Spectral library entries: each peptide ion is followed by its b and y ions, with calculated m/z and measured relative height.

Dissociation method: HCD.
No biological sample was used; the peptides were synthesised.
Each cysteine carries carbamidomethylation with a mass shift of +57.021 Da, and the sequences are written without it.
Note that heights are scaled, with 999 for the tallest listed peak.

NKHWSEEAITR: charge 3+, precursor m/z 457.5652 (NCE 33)
175.119	290	y1
190.606	10	b3 2+
195.129	60	y3 2+
230.648	20	y4 2+
243.145	90	b2
276.167	589	y2
283.645	40	b4 2+
327.161	60	b5 2+
380.204	150	b3
389.251	659	y3
391.683	80	b6 2+
456.204	90	b7 2+
460.288	999	y4
491.723	60	b8 2+
548.265	30	b9 2+
564.775	110	y9 2+
566.283	60	b4
589.330	669	y5
628.823	50	y10 2+
653.315	40	b5
718.373	280	y6
782.358	50	b6
805.405	290	y7
911.401	20	b7
982.438	30	b8
991.484	110	y8

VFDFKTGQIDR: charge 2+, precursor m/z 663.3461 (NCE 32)
175.119	320	y1
247.144	140	b2
290.146	50	y2
362.171	410	b3
403.230	40	y3
409.230	120	y7 2+
482.764	260	y8 2+
509.239	30	b4
531.289	50	y4
540.278	210	y9 2+
588.310	390	y5
613.812	300	y10 2+
689.358	999	y6
738.382	50	b6
795.404	20	b7
817.453	380	y7
964.521	240	y8
1079.548	380	y9
1226.616	40	y10

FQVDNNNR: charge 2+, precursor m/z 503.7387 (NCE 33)
175.119	30	y1
276.134	310	b2
289.162	20	y2
375.203	10	b3
403.205	40	y3
517.248	290	y4
632.275	400	y5
731.343	999	y6
859.402	70	y7